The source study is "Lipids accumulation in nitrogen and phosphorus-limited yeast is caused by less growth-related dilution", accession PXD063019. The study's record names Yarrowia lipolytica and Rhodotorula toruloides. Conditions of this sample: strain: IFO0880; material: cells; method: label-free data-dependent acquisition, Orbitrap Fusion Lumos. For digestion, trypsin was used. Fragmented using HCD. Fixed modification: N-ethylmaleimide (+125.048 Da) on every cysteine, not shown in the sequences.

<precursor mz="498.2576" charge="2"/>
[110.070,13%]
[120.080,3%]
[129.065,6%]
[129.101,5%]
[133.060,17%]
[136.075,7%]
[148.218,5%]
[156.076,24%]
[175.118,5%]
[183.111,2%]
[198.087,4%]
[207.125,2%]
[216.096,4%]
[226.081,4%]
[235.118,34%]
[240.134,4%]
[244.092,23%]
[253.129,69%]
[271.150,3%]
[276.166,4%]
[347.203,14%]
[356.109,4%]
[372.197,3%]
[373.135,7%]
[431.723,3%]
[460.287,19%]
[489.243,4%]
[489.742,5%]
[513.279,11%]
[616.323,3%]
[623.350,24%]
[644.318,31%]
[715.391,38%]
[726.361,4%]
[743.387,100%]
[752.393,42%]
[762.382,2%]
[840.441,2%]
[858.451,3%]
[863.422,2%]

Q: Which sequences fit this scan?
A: NRLEMVPH
Reliability: 0.98

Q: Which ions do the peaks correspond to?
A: 743.387 = b(6)+ | 253.129 = y(2)+ | 715.391 = a(6)+ | 235.118 = y(2)-H2O+ | 644.318 = b(5)+ | 156.076 = y(1)+ | 110.070 = Imm-H | 513.279 = b(4)+ | 489.742 = precursor-NH3++ | 726.361 = b(6)-NH3+ | 616.323 = a(5)+ | 372.197 = b(6)++ | 271.150 = b(2)+ | 840.441 = b(7)+

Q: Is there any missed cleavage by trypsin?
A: 1 missed, following R2.

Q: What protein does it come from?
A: RHTO0S03e01640g1_1 (RHTO0S_03e01640g, A0A061AKA8, Rhodotorula toruloides), residues 106 to 113; number of other genes with the same peptide: 3.

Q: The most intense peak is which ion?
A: That peak, m/z 743.387, is b(6)+: the first 6 residues (NRLEMV), charge 1+.